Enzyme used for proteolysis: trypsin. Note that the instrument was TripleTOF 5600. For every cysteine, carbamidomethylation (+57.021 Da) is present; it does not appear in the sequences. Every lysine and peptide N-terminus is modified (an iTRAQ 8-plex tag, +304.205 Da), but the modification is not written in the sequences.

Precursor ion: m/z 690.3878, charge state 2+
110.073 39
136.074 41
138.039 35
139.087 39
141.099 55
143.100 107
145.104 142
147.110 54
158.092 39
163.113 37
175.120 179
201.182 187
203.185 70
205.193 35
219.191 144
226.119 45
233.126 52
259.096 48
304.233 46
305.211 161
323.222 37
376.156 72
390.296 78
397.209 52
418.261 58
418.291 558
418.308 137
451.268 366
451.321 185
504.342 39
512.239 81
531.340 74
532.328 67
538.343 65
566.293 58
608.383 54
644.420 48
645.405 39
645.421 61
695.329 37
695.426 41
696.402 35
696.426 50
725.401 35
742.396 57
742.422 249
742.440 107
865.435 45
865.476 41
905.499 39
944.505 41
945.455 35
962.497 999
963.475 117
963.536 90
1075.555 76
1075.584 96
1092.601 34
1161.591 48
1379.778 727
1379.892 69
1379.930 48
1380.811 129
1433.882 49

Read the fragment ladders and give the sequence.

For precursor m/z 690.3878 and charge 2+: neutral mass 1378.761 Da.

y ladder, starting at 19.018 for water plus a proton, read from the C-terminus:
y1 175.120: +156.102 = R
y3 451.268: +276.148 = perhaps L/I + Y (order unknown)
y4 566.293: +115.025 = D
y5 695.329: +129.036 = E
y7 865.435: +170.106 = perhaps A + V, or G + L/I (order unknown)
y8 962.497: +97.062 = P
Last y -> MH+ (whole peptide): 417.27 = L/I with the terminal +304.21

b series | from N-terminus | start H+ (1.007):
b1 418.291: +417.284 = L/I with the terminal +304.21
b? 1092.601: +674.310 = residues left unassigned
MH+ - H2O - last b ion: 269.16 = residues left unassigned

The complement of y 451.268 lies 163.09 from b 1092.601: Y
The complement of y 175.120 lies 113.05 from b 1092.601: L/I

Together the steps give LP[170.106 Da]EDYLR, with each open stretch written as its mass. Each L may be isoleucine.

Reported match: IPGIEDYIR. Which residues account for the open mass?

GI weighs 170.106, for the gap of 170.106.
The peptide's calculated mass is 1378.776 Da.

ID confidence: almost certain, 99%
Ion assignments: 175.120 y1+, 451.268 y3+, 566.293 y4+, 695.329 y5+, 865.435 y7+, 962.497 y8+, 418.291 b1+, 1092.601 b7+, 158.092 y1-NH3+, 945.455 y8-NH3+, 390.296 a1+, 1379.778 parent+, 397.209 internal PGIE, 512.239 internal PGIED, 136.074 Imm-Y, 305.211 intact tag